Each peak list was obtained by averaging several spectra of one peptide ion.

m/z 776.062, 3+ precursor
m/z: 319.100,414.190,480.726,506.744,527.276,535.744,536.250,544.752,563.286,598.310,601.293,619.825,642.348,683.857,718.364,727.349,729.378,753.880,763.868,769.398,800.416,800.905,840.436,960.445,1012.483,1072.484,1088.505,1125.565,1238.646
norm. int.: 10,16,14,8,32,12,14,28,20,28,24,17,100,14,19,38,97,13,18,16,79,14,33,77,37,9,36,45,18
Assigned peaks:
y6: 642.348
y7: 729.378
y8: 800.416
y9: 960.445
b12: 1125.565
b8: 727.349
b11: 1012.483
y10: 1088.505
b9: 840.436
b6: 527.276
b7: 598.310
y10++: 544.752
y11++: 601.293
b13: 1238.646
b5: 414.190
y9++: 480.726
y10-H2O++ isotope: 536.250
y10-H2O++: 535.744
C[Carbamidomethyl]AS internal: 319.100
Putative IDs:
#1 SPSAALAELN[Deamidated]GLLQC[Carbamidomethyl]ASPVEAAR | firm
PTMs: deamidation on N10 and carbamidomethylation on C15
Molecular formula: C98H164N28O35S
Monoisotopic mass: 2325.1635 Da
Share of listed intensity explained: 83%
Backbone bonds with an ion: 12 of 22

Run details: This one is from Zea mays. MS2 fragmentation method: CID.